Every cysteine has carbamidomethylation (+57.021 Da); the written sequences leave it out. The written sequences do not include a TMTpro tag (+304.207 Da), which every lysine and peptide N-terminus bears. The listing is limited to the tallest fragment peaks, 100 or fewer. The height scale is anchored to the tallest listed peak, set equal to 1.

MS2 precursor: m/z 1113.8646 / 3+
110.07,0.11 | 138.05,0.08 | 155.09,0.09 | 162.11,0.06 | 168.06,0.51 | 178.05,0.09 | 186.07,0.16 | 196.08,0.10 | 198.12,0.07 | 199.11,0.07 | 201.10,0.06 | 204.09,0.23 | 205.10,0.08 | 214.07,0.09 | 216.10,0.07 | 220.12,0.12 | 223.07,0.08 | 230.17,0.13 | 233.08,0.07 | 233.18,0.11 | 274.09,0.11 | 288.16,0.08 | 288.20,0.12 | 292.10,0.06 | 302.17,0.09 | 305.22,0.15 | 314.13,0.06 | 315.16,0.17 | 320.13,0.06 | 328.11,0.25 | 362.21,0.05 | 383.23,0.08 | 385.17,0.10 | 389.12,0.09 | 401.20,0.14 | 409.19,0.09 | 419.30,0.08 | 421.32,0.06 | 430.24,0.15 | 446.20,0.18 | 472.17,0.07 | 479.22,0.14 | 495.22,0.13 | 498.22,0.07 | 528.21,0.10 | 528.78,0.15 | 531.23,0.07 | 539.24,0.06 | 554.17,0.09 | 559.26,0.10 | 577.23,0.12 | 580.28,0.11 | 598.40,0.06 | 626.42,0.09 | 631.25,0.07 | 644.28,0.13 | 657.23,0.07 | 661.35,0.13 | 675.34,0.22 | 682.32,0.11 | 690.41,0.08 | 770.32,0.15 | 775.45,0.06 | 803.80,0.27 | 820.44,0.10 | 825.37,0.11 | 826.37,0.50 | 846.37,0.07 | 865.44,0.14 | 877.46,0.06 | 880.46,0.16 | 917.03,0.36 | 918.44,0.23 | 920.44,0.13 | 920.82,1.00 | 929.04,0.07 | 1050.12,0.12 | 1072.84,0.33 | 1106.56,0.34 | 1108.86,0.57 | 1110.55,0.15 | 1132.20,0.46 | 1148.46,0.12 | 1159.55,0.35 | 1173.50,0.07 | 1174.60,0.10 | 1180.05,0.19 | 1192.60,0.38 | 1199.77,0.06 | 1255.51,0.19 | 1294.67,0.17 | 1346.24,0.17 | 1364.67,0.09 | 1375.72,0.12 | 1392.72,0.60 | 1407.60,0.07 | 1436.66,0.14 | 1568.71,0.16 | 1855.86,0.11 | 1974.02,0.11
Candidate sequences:
- CDVM(+15.99)YGIEDTQDTVSLTVDGVVFHYR: probable, 90%
Modified residues: oxidation on M4
Formula: C139[13C]7H224N34[15N]2O49S2
Calculated mass: 3338.5760 Da
Intensity explained: 17%
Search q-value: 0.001
From protein: Versican core protein (VCAN, P13611)
Assigned peaks:
ion	m/z
immonium H	110.07
b(2)	580.28
y(6)	820.44
b(4)	826.37
y(7)	877.46
b(7)	1159.55
y(10)-H2O	1174.60
y(10)	1192.60
y(12)-NH3	1375.72
y(12)	1392.72
b(11)-CH4SO	1568.71

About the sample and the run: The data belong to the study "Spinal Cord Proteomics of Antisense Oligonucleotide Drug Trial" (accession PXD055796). Species: Homo sapiens. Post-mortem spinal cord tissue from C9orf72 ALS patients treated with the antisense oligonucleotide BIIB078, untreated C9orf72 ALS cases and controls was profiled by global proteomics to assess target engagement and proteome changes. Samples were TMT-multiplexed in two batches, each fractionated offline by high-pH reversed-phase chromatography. Sample details: run type: fraction series; material: spinal cord tissue; extract: high-pH reversed-phase peptide fraction; fraction: 60. Proteolysis: trypsin. Fragmentation was carried out by HCD, with Orbitrap Astral as the instrument.